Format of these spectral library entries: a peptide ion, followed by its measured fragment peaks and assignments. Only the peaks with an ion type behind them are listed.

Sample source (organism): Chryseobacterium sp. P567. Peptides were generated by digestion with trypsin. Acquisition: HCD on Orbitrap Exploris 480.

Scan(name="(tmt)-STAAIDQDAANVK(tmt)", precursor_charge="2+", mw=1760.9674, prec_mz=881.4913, ions={230.17: (98, "intact tag"), 244.09: (4, "int DQ"), 289.21: (10, "a1"), 317.20: (30, "b1"), 359.12: (7, "int DQD"), 376.28: (90, "y1"), 390.25: (10, "a2"), 418.25: (31, "b2"), 461.29: (15, "a3"), 471.28: (5, "b3-H2O"), 475.34: (35, "y2"), 489.29: (55, "b3"), 532.33: (12, "a4"), 560.32: (99, "b4"), 572.36: (4, "y3-NH3"), 589.39: (41, "y3"), 645.41: (9, "a5"), 660.42: (28, "y4"), 673.41: (54, "b5"), 731.46: (81, "y5"), 788.43: (100, "b6"), 846.49: (20, "y6"), 872.48: (39, "precursor-H2O++"), 872.98: (46, "precursor-NH3++"), 916.49: (18, "b7"), 956.53: (3, "y7-H2O"), 957.52: (12, "y7-NH3"), 974.54: (55, "y7"), 1013.51: (4, "b8-H2O"), 1031.52: (74, "b8"), 1072.54: (7, "y8-NH3"), 1089.57: (49, "y8"), 1102.56: (22, "b9"), 1173.59: (20, "b10"), 1202.66: (25, "y9"), 1256.67: (3, "y10-NH3"), 1273.69: (25, "y10"), 1287.64: (30, "b11"), 1344.73: (15, "y11"), 1386.71: (19, "b12"), 1445.78: (13, "y12")})
Confidence in the match: near certain